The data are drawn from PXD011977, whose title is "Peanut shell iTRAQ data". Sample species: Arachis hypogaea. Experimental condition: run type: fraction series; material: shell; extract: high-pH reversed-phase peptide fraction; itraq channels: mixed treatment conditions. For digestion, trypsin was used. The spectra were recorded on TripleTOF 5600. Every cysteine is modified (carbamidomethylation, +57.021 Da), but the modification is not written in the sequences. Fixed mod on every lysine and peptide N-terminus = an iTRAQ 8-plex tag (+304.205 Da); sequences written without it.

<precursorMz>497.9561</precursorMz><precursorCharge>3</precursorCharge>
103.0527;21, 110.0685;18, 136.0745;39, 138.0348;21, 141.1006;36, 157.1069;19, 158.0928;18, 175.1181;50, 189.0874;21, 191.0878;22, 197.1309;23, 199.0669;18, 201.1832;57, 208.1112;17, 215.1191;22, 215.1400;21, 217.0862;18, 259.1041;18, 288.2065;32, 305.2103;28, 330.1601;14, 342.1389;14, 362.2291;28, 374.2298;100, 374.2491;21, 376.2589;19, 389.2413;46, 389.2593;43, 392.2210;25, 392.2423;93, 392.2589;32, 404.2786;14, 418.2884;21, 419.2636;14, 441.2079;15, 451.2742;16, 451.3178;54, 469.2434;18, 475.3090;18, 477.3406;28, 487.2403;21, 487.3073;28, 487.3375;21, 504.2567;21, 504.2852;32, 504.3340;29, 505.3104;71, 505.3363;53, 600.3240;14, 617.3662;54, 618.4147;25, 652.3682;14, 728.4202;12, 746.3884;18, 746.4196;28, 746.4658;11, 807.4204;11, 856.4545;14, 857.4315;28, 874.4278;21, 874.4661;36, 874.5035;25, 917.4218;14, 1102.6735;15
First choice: SLLQELDTLR - very high, 99%
Modified residues: only the fixed ones | Calculated monoisotopic mass: 1490.8611 Da | Precursor error: -9.8 ppm | Intensity explained: 28% | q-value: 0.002
Annotation: 158.0928 is y1-NH3; 175.1181 is y1; 288.2065 is y2; 392.2423 is b1; 477.3406 is a2; 504.2852 is y4; 505.3363 is b2; 600.3240 is y5-NH3; 617.3662 is y5; 618.4147 is b3; 746.4658 is b4; 856.4545 is y7-H2O; 857.4315 is y7-NH3; 874.4661 is y7